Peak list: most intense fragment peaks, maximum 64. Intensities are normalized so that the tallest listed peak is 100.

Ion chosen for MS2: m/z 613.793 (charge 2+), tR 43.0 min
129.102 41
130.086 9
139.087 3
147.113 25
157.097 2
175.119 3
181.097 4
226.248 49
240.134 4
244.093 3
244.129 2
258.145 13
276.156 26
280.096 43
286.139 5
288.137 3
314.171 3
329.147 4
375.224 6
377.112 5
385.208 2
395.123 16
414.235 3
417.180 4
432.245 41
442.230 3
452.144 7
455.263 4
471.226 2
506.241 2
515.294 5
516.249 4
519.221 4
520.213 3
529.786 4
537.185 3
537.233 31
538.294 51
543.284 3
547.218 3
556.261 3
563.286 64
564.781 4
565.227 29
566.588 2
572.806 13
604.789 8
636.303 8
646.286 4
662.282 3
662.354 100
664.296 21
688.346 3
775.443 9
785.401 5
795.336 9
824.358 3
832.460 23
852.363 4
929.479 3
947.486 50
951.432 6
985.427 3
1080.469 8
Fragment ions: 147.11 is y1; 276.16 is y2; 375.22 is y3; 432.25 is y4; 563.29 is y5; 662.35 is y6; 775.44 is y7; 832.46 is y8; 947.49 is y9; 538.29 is y10(2+); 280.10 is b2; 395.12 is b3; 452.14 is b4; 565.23 is b5; 664.30 is b6; 795.34 is b7; 852.36 is b8; 951.43 is b9; 1080.47 is b10; 129.10 is y1-18; 130.09 is y1-17; 258.15 is y2-18; 414.24 is y4-18; 929.48 is y9-18; 529.79 is y10-17(2+); 377.11 is b3-18; 547.22 is b5-18; 646.29 is b6-18; 537.23 is a5; 636.30 is a6; 604.79 is p-18(2+); 157.10 is int. GV; 244.13 is int. KD; 286.14 is int. DGI; 288.14 is int. VMG; 385.21 is int. DGIV; 417.18 is int. MGVE
Interpretation: C(triox)KDGIVMGVEK (prob. 0.90)
Molecular formula: C49H87N13O19S2
Calculated mass: 1225.5683 Da
Cleavages seen: 10 of 10
Organism: Arabidopsis thaliana

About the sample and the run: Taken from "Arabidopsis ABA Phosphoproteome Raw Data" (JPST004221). Sample organism: Arabidopsis thaliana. Recorded for this sample: strain: Col-0; genotype: wild type; material: root; treatment: abscisic acid (ABA); dose: 50 µM; time: 0 min; extract: phosphopeptide enrichment (HAMMOC). Proteolysis: trypsin. MS2 spectra: HCD, acquired on Q Exactive.